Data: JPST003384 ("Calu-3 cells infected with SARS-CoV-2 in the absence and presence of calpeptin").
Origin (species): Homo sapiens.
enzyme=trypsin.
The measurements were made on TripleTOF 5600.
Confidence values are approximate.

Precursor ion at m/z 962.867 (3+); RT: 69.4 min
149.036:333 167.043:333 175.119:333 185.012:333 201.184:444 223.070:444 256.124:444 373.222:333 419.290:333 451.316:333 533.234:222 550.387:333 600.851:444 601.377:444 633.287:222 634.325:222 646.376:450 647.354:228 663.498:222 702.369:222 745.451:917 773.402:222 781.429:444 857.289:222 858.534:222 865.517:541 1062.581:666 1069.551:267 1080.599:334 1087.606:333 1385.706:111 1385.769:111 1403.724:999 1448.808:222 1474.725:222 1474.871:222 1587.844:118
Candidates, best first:
#1 (+304.21)-INNVIDNLIVAPGTFEVQIEEVR [0.90]
Molecular formula: C122[13C]7H212N33[15N]O40; Monoisotopic mass: 2885.5805 Da; Matched intensity: 37%; Cleavages seen: 8 of 22; Source protein: Interleukin enhancer-binding factor 2 (ILF2, Q12905); Position in protein: 81-103; Protein's organism: Homo sapiens
Fragment ions: 175.119 = y1, 646.376 = b3, 702.369 = y12++, 745.451 = b4, 773.402 = y6, 858.534 = b5, 1062.581 = y19-H2O++, 1087.606 = b7, 1385.706 = y12-H2O, 1403.724 = y12, 1474.725 = y13